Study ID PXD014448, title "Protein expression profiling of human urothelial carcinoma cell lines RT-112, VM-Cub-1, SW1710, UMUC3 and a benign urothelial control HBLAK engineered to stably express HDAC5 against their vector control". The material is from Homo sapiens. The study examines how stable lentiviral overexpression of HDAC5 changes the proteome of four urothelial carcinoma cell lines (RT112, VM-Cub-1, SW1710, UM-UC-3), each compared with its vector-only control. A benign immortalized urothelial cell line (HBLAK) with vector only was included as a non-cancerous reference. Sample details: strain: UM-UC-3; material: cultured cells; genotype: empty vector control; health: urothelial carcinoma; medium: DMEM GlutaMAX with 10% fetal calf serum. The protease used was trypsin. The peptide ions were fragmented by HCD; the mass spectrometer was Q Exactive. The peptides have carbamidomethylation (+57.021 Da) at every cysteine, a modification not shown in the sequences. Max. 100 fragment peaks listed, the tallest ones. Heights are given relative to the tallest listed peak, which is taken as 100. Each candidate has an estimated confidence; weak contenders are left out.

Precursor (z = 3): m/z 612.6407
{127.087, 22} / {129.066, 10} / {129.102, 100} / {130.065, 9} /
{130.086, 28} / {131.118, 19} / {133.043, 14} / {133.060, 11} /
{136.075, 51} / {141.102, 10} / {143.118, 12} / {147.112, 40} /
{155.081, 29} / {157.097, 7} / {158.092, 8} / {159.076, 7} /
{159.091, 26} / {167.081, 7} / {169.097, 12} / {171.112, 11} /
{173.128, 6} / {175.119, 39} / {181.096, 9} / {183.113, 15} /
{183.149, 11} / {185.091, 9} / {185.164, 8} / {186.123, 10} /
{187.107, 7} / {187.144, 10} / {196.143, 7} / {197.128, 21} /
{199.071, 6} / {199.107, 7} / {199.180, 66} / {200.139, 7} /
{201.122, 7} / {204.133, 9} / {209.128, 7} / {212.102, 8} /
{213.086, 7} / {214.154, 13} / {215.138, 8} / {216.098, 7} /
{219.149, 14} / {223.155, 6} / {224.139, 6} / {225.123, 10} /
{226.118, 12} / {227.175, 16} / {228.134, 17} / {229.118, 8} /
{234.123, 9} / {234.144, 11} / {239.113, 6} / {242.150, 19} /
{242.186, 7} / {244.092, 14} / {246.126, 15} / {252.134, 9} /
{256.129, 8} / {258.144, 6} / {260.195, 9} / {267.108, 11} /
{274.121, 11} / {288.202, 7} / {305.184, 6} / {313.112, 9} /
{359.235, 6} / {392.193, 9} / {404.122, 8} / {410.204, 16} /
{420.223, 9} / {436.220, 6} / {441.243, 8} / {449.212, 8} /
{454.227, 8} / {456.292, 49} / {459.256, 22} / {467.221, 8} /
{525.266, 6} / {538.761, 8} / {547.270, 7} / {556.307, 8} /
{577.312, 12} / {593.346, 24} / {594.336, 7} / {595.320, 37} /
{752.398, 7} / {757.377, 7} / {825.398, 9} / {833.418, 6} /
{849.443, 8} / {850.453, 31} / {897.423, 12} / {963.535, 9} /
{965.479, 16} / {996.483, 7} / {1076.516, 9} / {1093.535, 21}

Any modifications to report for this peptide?
Modifications to report: none.

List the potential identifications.
LLDQCIQDQEHPAIR
Match confidence: high, 99%

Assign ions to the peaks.
133.043 is Imm-C(cam) | 158.092 is y1-NH3 | 175.119 is y1 | 199.180 is a2 | 227.175 is b2 | 288.202 is y2 | 359.235 is y3 | 404.122 is DQC internal | 456.292 is y4 | 538.761 is y9-NH3(2+) | 547.270 is y9(2+) | 593.346 is y5 | 833.418 is y7-NH3 | 850.453 is y7 | 965.479 is y8 | 1076.516 is y9-NH3 | 1093.535 is y9

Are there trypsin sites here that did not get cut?
No, none.

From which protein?
Ran-binding protein 6 (RANBP6, O60518), residues 184 to 198.